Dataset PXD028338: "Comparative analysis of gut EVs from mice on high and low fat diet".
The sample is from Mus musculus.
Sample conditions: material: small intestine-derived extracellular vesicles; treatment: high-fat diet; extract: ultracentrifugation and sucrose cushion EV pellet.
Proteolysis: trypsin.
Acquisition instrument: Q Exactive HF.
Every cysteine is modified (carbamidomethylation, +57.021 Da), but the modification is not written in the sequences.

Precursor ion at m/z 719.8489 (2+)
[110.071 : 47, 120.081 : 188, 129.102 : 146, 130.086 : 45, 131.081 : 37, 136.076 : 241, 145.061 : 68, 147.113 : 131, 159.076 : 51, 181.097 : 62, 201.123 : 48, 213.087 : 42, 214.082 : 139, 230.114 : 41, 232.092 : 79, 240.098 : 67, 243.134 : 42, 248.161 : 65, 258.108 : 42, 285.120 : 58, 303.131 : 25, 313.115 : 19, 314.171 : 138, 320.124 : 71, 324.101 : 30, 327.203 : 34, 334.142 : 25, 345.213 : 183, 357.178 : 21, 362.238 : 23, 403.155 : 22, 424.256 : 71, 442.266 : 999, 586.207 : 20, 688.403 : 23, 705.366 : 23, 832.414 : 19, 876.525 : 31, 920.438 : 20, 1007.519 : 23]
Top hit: SGSAEDGFFVPPTK - 99%
Mass error: +3.9 ppm | From protein: Coatomer subunit alpha (Copa, Q8CIE6) | Species: Mus musculus | Measured neutral mass: 1437.683 Da | Specificity: one end was not made by the enzyme
Peaks accounted for: 120.08 immonium F, 129.10 y1-H2O, 130.09 y1-NH3, 131.08 internal SA-CO, 145.06 b2, 147.11 y1, 159.08 internal SA, 214.08 b3-H2O, 232.09 b3, 248.16 y2, 285.12 b4-H2O, 303.13 b4, 320.12 internal DGF, 327.20 y3-H2O, 345.21 y3, 424.26 y4-H2O, 442.27 y4, 586.21 b7-H2O, 688.40 y6, 1007.52 y9